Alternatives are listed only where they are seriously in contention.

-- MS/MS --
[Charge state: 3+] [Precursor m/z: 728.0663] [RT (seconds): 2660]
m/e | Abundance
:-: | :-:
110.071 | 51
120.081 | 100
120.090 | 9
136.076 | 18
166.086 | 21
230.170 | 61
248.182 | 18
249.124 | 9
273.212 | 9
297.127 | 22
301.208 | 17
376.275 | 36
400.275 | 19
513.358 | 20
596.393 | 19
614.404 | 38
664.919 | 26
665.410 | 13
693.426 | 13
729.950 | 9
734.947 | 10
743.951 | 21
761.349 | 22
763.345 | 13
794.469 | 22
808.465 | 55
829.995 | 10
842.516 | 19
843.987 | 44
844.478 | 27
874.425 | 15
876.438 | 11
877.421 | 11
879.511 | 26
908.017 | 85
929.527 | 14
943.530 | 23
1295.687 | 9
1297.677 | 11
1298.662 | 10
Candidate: (+229.16)-AVLTIDEK(+229.16)GTEAAGAMF
Posterior probability: 99%
Formula: C91[13C]8H162N20[15N]2O30S
Backbone bonds with an ion: 14 of 16
Protein: Alpha-1-antitrypsin (SERPINA1, P01009)
Neutral mass: 2181.177 Da
Order not shown by the fragments: I5-D6, E7-K8
Annotated peaks:
ion	m/z
F immonium	120.081
b(14)^2+	908.017
intact tag	230.170
b(11)^2+	808.465
b(12)^2+	843.987
b(4)	614.404
b(13)^2+	879.511
b(8)^2+	664.919
b(15)^2+	943.530
y(2)	297.127
y(1)	166.086
b(10)^2+	743.951
b(3)	513.358
b(6)	842.516
b(2)	400.275
b(4)-H2O	596.393
b(1)	301.208
b(9)^2+	693.426
b(10)-H2O^2+	734.947
a(1)	273.212

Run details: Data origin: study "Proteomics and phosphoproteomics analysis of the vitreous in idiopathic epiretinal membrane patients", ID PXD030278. The sample derives from Homo sapiens. enzyme=trypsin. Acquisition details: instrument Orbitrap Exploris 480, fragmentation HCD.